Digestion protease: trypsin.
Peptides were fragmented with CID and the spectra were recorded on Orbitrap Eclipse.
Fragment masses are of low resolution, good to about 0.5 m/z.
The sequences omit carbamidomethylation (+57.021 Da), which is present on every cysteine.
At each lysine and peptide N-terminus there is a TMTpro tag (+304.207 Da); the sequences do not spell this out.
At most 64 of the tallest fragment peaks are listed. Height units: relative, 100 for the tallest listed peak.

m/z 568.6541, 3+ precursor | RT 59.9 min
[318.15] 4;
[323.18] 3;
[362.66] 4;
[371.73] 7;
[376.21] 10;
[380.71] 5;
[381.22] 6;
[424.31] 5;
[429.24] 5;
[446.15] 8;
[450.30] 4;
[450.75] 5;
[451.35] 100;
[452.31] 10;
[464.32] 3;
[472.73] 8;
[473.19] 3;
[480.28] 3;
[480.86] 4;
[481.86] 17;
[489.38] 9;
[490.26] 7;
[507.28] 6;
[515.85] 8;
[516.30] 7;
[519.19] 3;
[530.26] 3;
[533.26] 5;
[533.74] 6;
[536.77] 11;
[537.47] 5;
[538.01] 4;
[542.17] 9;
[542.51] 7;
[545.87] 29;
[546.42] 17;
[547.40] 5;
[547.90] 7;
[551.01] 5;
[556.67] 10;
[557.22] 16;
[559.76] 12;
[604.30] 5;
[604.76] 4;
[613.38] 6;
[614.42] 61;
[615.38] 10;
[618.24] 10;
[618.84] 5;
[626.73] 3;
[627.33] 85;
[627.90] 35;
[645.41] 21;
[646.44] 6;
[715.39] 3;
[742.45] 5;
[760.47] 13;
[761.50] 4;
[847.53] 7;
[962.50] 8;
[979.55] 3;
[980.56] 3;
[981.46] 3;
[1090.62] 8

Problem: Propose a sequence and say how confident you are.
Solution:
- AIGVDSDQYK [very high]

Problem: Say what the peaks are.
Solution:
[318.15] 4 ?;
[323.18] 3 ?;
[362.66] 4 ?;
[371.73] 7 ?;
[376.21] 10 b1;
[380.71] 5 b5++;
[381.22] 6 ?;
[424.31] 5 b6++;
[429.24] 5 y4++;
[446.15] 8 ?;
[450.30] 4 ?;
[450.75] 5 ?;
[451.35] 100 y1;
[452.31] 10 y1 13C;
[464.32] 3 ?;
[472.73] 8 ?;
[473.19] 3 ?;
[480.28] 3 ?;
[480.86] 4 ?;
[481.86] 17 b7++;
[489.38] 9 b2;
[490.26] 7 ?;
[507.28] 6 ?;
[515.85] 8 ?;
[516.30] 7 ?;
[519.19] 3 ?;
[530.26] 3 y6++;
[533.26] 5 ?;
[533.74] 6 ?;
[536.77] 11 b8-H2O++;
[537.47] 5 ?;
[538.01] 4 ?;
[542.17] 9 ?;
[542.51] 7 ?;
[545.87] 29 b8++;
[546.42] 17 b3;
[547.40] 5 b3 13C;
[547.90] 7 ?;
[551.01] 5 ?;
[556.67] 10 ?;
[557.22] 16 ?;
[559.76] 12 ?;
[604.30] 5 ?;
[604.76] 4 ?;
[613.38] 6 ?;
[614.42] 61 y2;
[615.38] 10 y2 13C;
[618.24] 10 b9-H2O++;
[618.84] 5 ?;
[626.73] 3 ?;
[627.33] 85 b9++;
[627.90] 35 ?;
[645.41] 21 b4;
[646.44] 6 b4 13C;
[715.39] 3 ?;
[742.45] 5 ?;
[760.47] 13 b5;
[761.50] 4 b5 13C;
[847.53] 7 b6;
[962.50] 8 b7;
[979.55] 3 ?;
[980.56] 3 ?;
[981.46] 3 ?;
[1090.62] 8 b8

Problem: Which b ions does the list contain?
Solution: b1, b2, b3, b4, b5, b6, b7, b8 and b9.

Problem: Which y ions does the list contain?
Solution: y1, y2, y4 and y6.

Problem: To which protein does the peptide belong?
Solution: Nucleoside ABC transporter, periplasmic nucleoside-binding protein (KY5_5017, A0A291QF21), residues 265 to 274 (other genes whose proteins hold it: 1).